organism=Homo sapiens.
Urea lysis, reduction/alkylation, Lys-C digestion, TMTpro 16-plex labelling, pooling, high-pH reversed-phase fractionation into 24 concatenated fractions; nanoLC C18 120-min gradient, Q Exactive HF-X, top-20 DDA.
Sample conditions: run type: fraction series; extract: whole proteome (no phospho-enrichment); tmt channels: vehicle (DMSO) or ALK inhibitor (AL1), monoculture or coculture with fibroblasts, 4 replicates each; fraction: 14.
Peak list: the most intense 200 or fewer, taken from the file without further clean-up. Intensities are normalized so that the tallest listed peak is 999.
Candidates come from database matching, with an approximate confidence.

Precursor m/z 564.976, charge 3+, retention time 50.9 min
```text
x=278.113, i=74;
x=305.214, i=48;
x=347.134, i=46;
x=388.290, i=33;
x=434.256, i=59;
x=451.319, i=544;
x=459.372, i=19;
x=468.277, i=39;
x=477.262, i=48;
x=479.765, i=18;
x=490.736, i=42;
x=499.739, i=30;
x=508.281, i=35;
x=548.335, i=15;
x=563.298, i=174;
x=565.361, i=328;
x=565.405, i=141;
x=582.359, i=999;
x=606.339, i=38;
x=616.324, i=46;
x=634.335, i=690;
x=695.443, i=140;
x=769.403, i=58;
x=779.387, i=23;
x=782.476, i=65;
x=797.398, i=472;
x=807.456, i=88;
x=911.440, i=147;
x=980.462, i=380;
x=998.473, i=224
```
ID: [TMTpro]-EEAYNSLMK[TMTpro] (prob. 99%)
Modifications: a TMTpro tag on the N-terminus and a TMTpro tag on K9
Molecular formula: C62[13C]14H123N13[15N]4O23S
Calculated mass: 1691.9050 Da
Backbone bonds with an ion: 8 of 8
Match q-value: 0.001
Order taken from the database: none
What each peak is:
- int. YN, 278.113
- whole tag, 305.214
- b1, 434.256
- y1, 451.319
- b2, 563.298
- y2, 582.359
- a3, 606.339
- b3-18, 616.324
- b3, 634.335
- y3, 695.443
- a4, 769.403
- b4-18, 779.387
- y4, 782.476
- b4, 797.398
- b5, 911.440
- b6-18, 980.462
- b6, 998.473